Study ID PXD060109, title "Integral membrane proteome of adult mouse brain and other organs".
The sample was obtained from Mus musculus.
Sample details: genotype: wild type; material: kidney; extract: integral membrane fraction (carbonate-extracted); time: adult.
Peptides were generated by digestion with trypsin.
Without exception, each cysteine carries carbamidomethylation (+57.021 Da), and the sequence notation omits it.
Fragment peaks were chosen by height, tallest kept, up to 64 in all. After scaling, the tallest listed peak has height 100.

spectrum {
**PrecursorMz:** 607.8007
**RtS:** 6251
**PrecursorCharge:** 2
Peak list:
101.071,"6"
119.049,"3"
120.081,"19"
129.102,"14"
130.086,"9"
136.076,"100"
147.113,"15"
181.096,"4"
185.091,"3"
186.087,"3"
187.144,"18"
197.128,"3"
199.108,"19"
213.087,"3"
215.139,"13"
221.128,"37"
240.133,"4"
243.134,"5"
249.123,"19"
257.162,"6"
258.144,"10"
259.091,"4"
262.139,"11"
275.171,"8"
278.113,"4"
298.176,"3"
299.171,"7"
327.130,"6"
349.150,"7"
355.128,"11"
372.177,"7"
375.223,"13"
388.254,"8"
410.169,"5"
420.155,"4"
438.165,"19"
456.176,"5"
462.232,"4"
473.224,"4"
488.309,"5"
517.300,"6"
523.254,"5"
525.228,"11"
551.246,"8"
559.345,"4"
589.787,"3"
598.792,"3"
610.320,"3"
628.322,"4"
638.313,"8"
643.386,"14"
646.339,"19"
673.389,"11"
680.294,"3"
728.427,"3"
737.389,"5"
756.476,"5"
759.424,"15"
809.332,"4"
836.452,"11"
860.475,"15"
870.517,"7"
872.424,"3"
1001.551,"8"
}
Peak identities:
  147.113 y1
  275.171 y2
  388.254 y3
  517.300 y4
  646.339 y5
  759.424 y6
  860.475 y7
  355.128 b2
  456.176 b3
  129.102 y1-H2O
  130.086 y1-NH3
  257.162 y2-H2O
  258.144 y2-NH3
  438.165 b3-H2O
  551.246 b4-H2O
  680.294 b5-H2O
  809.332 b6-H2O
  327.130 a2
  598.792 precursor-H2O^2+
  187.144 int(TL-CO)
  197.128 int(TL-H2O)
  215.139 int(TL)
  243.134 int(LE)
  259.091 int(EE)
  372.177 int(LEE)
  473.224 int(TLEE)
  101.071 imm(Q)
  136.076 imm(Y)
Top hit: [+27.9949]-YYTLEEIQK
How sure: fairly confident
Alternatives: none
Modified residues: formylation on the N-terminus; Explained intensity: 55%; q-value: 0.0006; Source protein: Cytochrome b5 (Cyb5a, P56395); Residues: 11-19; Neutral mass: 1213.587 Da; Residues the ladder does not order: Y1-Y2